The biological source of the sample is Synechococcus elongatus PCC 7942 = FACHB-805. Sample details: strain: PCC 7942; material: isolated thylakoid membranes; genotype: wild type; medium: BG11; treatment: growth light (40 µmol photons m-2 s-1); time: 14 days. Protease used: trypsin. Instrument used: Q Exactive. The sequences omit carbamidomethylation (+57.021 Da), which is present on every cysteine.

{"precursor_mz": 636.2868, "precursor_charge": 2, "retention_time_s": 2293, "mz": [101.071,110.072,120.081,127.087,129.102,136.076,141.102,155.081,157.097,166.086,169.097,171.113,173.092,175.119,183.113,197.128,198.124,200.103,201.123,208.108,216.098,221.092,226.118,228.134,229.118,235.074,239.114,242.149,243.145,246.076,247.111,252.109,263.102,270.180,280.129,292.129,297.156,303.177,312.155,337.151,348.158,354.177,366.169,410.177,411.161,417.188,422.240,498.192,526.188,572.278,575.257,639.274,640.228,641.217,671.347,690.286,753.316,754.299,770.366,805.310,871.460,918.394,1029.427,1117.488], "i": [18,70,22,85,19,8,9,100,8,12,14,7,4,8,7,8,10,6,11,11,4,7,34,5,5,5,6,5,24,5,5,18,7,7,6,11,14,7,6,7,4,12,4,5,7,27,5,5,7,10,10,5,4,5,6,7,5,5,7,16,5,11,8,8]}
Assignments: 166.086 = y1, 280.129 = y2, 417.188 = y3, 575.257 = y5, 690.286 = y6, 805.310 = y7, 918.394 = y8, 1117.488 = y10, 155.081 = b2, 226.118 = b3, 354.177 = b4, 263.102 = y2-NH3, 1029.427 = y9-NH3, 208.108 = b3-H2O, 337.151 = b4-NH3, 127.087 = a2, 198.124 = a3, 141.102 = PA-CO internal, 169.097 = PA internal, 200.103 = AQ internal, 201.123 = LD-CO internal, 229.118 = LD internal, 239.114 = TH internal, 242.149 = QL internal, 252.109 = HN internal, 297.156 = PAQ internal, 410.177 = GTHN internal, 411.161 = DGTH internal, 101.071 = Imm-Q, 110.072 = Imm-H, 120.081 = Imm-F
Interpretation: GPAQLDDGTHNF (prob. 99%)
Chemical formula: C54H78N16O20
Calculated mass: 1270.5578 Da
Intensity explained: 71%
Bond coverage: 9 of 11
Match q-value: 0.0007
Observed mass: 1270.559 Da
Order not fixed by the main ion series: G1-P2, G8-T9